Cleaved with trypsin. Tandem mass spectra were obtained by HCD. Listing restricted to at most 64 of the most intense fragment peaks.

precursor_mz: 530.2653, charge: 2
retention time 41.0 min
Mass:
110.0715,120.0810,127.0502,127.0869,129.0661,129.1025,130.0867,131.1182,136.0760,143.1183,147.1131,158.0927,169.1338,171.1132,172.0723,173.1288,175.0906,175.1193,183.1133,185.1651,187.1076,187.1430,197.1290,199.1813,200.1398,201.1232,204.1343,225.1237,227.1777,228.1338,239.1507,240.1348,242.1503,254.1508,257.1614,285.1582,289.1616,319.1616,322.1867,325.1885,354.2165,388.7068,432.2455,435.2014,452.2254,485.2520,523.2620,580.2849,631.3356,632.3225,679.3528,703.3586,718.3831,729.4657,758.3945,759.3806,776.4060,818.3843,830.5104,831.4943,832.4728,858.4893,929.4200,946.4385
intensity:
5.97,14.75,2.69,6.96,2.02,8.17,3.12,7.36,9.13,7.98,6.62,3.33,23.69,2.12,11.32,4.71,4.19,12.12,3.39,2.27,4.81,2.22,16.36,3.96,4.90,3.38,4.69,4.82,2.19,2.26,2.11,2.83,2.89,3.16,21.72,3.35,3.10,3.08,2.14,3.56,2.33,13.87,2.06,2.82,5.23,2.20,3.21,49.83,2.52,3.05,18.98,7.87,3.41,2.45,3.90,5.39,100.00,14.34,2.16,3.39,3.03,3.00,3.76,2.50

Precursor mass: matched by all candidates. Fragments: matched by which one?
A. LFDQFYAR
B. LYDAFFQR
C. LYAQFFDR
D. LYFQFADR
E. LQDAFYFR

Answer: E, LQDAFYFR. Count the b and y ions that match: 2 for A, 2 for B, 2 for C, 2 for D and 8 for E.

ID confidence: 99%
Assignments: 120.0810 -> imm. F | 818.3843 -> y6 | 175.1193 -> y1 | 136.0760 -> imm. Y | 703.3586 -> y5 | 225.1237 -> b2-NH3 | 929.4200 -> y7-NH3 | 158.0927 -> y1-NH3 | 632.3225 -> y4 | 242.1503 -> b2 | 946.4385 -> y7 | 485.2520 -> y3 | 322.1867 -> y2